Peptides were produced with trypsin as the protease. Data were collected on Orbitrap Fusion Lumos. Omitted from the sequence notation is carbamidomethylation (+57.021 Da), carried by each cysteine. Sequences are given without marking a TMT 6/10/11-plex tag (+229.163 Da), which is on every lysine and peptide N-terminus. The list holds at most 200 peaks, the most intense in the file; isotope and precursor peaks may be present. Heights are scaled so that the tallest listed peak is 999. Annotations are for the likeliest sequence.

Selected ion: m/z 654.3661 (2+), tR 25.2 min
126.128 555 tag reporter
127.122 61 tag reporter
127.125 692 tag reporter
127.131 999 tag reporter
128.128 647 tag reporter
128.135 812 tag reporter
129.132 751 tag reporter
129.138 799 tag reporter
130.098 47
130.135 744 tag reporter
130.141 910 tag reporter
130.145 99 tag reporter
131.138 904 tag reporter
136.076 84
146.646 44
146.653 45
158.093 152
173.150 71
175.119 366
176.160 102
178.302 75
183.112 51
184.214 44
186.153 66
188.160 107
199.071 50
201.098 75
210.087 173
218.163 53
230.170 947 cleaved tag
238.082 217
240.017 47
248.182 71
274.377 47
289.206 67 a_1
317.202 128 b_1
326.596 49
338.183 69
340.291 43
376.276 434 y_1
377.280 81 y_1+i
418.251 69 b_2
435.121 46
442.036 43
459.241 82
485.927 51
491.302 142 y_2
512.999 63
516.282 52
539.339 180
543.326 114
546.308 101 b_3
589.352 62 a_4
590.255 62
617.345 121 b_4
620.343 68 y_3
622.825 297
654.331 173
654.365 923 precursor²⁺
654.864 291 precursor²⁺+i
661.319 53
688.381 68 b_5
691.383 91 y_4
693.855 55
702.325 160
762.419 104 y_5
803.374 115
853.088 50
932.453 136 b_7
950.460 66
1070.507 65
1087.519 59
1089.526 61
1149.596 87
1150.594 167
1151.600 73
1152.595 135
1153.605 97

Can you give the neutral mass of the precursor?
Applying (m/z − 1.00728) × 2 yields 1306.718 Da.

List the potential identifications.
* STQAAEDK, probability 0.99

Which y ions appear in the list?
y1, y2, y3, y4 and y5.

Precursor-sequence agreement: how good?
Calculated m/z: 654.3640; error: +3.2 ppm.

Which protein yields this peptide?
Heat shock protein 75 kDa, mitochondrial (Trap1, Q9CQN1), residues 61 to 68.